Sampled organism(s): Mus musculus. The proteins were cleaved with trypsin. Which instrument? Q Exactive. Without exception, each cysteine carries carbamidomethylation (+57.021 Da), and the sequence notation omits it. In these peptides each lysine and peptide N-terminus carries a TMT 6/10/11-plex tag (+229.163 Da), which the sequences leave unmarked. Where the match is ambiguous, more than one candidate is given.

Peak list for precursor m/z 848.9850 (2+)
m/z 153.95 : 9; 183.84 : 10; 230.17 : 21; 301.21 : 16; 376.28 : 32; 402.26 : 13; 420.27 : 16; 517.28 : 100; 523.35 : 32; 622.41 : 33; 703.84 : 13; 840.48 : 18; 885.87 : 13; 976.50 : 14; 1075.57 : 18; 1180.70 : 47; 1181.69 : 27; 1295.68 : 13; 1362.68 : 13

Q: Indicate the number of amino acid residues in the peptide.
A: Residues: 11.

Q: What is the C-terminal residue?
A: Lysine, symbol K.

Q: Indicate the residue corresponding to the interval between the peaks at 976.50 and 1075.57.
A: The step is 99.07; valine (V) has residue mass 99.07 and matches it.

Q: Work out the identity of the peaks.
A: 517.28 [b3] | 1180.70 [y8] | 622.41 [y3] | 523.35 [y2] | 376.28 [y1] | 230.17 [intact tag] | 1075.57 [b8] | 840.48 [prec-NH3++] | 301.21 [b1] | 976.50 [b7] | 402.26 [b2]

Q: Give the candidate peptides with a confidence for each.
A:
1. ATN(deam)SSWVVVFK - 0.98